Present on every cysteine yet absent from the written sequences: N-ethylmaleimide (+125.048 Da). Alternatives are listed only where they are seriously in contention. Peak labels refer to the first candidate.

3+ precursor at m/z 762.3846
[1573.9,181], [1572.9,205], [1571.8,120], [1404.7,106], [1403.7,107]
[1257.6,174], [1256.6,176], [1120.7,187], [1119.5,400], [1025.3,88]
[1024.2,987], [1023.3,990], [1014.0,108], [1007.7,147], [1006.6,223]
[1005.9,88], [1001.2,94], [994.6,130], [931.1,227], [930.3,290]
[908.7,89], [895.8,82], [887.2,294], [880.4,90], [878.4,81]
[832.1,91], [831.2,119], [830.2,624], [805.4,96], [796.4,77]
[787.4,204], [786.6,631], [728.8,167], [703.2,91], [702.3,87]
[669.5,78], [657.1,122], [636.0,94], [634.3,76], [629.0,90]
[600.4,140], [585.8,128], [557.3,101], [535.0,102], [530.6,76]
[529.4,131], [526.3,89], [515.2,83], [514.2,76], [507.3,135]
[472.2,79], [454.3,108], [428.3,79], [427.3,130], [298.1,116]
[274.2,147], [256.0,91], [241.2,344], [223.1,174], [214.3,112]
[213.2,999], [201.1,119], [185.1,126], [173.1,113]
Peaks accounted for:
213.2  a2
223.1  b2-H2O
241.2  b2
298.1  b3
427.3  b4
507.3  y5
514.2  b5
515.2  b10 2+
629.0  y11 2+
702.3  y12 2+
786.6  y14 2+
830.2  y15 2+
878.4  y8
930.3  y17 2+
994.6  y18 2+
1006.6  y9
1007.7  y9 iso1
1023.3  y19 2+
1119.5  y10
1120.7  y10 iso1
1256.6  y11
1257.6  y11 iso1
1403.7  y12
1404.7  y12 iso1
1571.8  y14
Candidate: [Acetyl]-VVGESLSPAFHLQLEESTGSR, probability 85%
Modifications: acetylation on the N-terminus
Chemical formula: C99H157N27O35
Theoretical neutral mass: 2284.1335 Da
Share of listed intensity explained: 55%
Bond coverage: 12 of 20
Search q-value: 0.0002
Source protein: Serine palmitoyltransferase 1 (SPTLC1, O15269)
Organism: Homo sapiens
Neutral mass: 2284.132 Da
Order not fixed by the main ion series: V1-V2, P8-A9, L14-E16, S17-R21

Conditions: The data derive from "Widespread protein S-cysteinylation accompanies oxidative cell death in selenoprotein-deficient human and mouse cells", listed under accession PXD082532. The study's record names Homo sapiens and Mus musculus. Conditions of this sample: extract: in-gel tryptic digest. The sample was digested using trypsin. The mass spectrometer used was Orbitrap Fusion Lumos, with HCD as the fragmentation method. Low-resolution MS/MS; allow 0.5 m/z on fragment masses.